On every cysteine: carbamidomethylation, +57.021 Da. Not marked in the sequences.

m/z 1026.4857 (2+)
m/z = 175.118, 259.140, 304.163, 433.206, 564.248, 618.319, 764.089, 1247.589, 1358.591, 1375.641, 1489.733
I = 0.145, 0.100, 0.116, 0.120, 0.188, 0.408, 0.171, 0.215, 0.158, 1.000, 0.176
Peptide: FGVEMIGANADTIDKAEDR
Confidence: 0.90
Mods: none
Formula: C86H138N24O32S
Intensity explained: 78%
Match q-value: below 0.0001
From protein: Carbamoyl phosphate synthase large chain (carB, P38100)
Position in protein: 111-129
Species: Pseudomonas aeruginosa
Precursor neutral mass: 2050.957 Da
Stretches of unproven order: F1-V3, G7-A8, N9-D14, K15-D18
Peak assignments:
  175.12 y1
  304.16 b3
  433.21 b4
  564.25 b5
  618.32 y5
  1247.59 y11
  1375.64 y13

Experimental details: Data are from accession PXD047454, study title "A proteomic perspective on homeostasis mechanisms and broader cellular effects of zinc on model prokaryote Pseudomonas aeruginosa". The biological source of the sample is Pseudomonas aeruginosa PAO1. Recorded for this sample: material: cells; medium: M9 minimal medium; time: 16 h (mid-log phase). Enzyme: trypsin. Data were collected on Q Exactive.